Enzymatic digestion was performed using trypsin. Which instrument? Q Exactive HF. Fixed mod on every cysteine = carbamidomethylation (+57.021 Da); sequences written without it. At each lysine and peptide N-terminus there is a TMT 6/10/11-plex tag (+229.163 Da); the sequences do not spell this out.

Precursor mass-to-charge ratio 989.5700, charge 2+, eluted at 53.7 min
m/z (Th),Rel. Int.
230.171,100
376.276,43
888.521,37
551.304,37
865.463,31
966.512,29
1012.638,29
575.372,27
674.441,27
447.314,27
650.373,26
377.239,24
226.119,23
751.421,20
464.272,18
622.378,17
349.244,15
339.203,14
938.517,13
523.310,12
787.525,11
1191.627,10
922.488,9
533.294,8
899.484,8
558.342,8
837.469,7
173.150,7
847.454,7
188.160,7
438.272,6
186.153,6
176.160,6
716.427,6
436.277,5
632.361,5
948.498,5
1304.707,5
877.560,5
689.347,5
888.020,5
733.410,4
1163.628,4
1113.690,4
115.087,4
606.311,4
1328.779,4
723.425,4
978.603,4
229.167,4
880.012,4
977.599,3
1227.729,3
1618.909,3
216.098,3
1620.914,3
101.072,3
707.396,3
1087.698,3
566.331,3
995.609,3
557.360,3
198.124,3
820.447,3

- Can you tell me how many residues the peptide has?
  Residues: 14.

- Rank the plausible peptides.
  FSSVTNTPQIVQAK
Match confidence: 0.90

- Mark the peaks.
  tag ion = 230.171; y1 = 376.276; b3 = 551.304; b6 = 865.463; b7 = 966.512; y7 = 1012.638; y3 = 575.372; y4 = 674.441; y2 = 447.314; b4 = 650.373; b1 = 377.239; int(PQ) = 226.119; b5 = 751.421; b2 = 464.272; a4 = 622.378; a1 = 349.244; int(PQI) = 339.203; a7 = 938.517; a3 = 523.310; y5 = 787.525; b9 = 1191.627; b3-H2O = 533.294; y3-NH3 = 558.342; a6 = 837.469; b6-H2O = 847.454; int(PQIV) = 438.272; a2 = 436.277; b4-H2O = 632.361; b7-H2O = 948.498; b10 = 1304.707; b5-H2O = 733.410; a9 = 1163.628; y8 = 1113.690; y10 = 1328.779; a5 = 723.425; y9 = 1227.729; int(TN) = 216.098; immonium Q = 101.072; int(PQIVQ) = 566.331; y7-NH3 = 995.609; y3-H2O = 557.360; int(PQ-CO) = 198.124

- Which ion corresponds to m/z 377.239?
  m/z 377.239 is identified as b1, representing the first residue (F), charge 1+.

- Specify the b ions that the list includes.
  b1, b2, b3, b4, b5, b6, b7, b9 and b10.

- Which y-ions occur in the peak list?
  y1, y2, y3, y4, y5, y7, y8, y9 and y10.

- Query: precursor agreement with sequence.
  m/z (calc) = 989.5723; error = -2.3 ppm.